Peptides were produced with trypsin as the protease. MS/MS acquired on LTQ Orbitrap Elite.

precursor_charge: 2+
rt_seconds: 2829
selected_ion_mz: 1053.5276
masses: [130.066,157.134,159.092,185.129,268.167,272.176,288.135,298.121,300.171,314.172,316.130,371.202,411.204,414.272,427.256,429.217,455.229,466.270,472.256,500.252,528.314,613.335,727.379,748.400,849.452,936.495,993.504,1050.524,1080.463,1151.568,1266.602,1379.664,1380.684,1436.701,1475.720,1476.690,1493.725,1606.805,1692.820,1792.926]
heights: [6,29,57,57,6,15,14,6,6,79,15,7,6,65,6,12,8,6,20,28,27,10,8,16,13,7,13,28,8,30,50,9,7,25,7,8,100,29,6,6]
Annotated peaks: 414.272 [y4], 528.314 [y5], 748.400 [y7], 849.452 [y8], 993.504 [y10], 1050.524 [y11], 1151.568 [y12], 1266.602 [y13], 1436.701 [y15], 1493.725 [y16], 1606.805 [y17], 185.129 [b2], 314.172 [b3], 500.252 [b4], 613.335 [b5], 727.379 [b7], 1475.720 [y16-18], 1476.690 [y16-17], 157.134 [a2], 472.256 [a4], 268.167 [int(PGL)], 272.176 [int(WL-28)], 288.135 [int(EW-28)], 298.121 [int(EW-18)], 300.171 [int(WL)], 316.130 [int(EW)], 411.204 [int(LEW-18)], 429.217 [int(LEW)], 159.092 [immonium W]
Leading candidate: ALEWLGGIDTGGSTGYNPGLK 0.99
Precursor error: -1.1 ppm | Share of listed intensity explained: 91% | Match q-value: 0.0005 | Residues the ladder does not order: A1-L2, G12-S13, G15-Y16, P18-K21